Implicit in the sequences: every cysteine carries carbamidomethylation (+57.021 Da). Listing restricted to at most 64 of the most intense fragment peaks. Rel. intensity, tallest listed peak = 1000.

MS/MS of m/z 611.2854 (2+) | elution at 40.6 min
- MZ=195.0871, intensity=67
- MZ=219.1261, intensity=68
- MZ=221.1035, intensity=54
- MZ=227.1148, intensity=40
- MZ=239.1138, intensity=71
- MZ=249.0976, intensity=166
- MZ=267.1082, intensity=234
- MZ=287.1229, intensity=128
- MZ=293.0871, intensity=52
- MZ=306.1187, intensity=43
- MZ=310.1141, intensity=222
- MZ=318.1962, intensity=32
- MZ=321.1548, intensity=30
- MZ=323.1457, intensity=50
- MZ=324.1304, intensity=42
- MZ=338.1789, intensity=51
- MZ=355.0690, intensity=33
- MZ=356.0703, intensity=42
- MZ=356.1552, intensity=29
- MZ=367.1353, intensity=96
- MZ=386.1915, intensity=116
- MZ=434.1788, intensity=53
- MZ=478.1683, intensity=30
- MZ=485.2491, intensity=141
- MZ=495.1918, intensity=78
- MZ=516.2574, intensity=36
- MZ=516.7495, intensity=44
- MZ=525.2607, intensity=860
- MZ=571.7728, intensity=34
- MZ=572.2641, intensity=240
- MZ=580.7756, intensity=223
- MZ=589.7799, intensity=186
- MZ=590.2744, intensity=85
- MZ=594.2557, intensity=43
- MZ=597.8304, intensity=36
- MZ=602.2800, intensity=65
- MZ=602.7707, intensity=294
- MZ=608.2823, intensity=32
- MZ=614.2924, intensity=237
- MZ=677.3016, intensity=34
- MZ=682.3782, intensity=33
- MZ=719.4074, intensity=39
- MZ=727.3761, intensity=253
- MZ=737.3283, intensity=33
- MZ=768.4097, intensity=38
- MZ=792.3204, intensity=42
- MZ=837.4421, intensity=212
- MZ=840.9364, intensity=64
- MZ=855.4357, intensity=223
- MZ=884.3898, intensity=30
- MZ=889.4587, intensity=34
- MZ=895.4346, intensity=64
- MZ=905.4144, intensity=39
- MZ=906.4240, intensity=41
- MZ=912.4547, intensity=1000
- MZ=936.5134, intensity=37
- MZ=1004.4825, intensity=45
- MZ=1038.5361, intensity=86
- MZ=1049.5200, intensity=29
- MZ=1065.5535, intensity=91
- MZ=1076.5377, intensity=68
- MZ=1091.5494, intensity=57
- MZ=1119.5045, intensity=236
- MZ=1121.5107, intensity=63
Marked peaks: 912.4547 y7, 525.2607 y8++, 602.7707 prec-NH3++, 727.3761 y5, 614.2924 y4, 855.4357 y6, 310.1141 b2, 485.2491 y3, 367.1353 b3, 495.1918 b4, 195.0871 internal HG, 602.2800 prec-H2O++, 895.4346 y7-NH3, 338.1789 y2, 323.1457 internal HGQ, 516.7495 y8-NH3++, 516.2574 y8-H2O++, 608.2823 b5, 321.1548 y2-NH3, 478.1683 b4-NH3, 884.3898 b7, 1049.5200 y8
Top hit: (+43.01)-EHGQIEFYR
Probability: 0.99
Elemental formula: C54H76N16O17; Theoretical neutral mass: 1220.5574 Da; Share of listed intensity explained: 54%; Taxon: Homo sapiens; Stretches of unproven order: Y8-R9

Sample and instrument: Derived from Homo sapiens. Recorded for this sample: strain: BT-474; material: cultured breast cancer cells; extract: full proteome, hydrophilic strong anion exchange fractionation; fraction: 17. The proteins had been digested by trypsin. The technique used to fragment the peptides was HCD.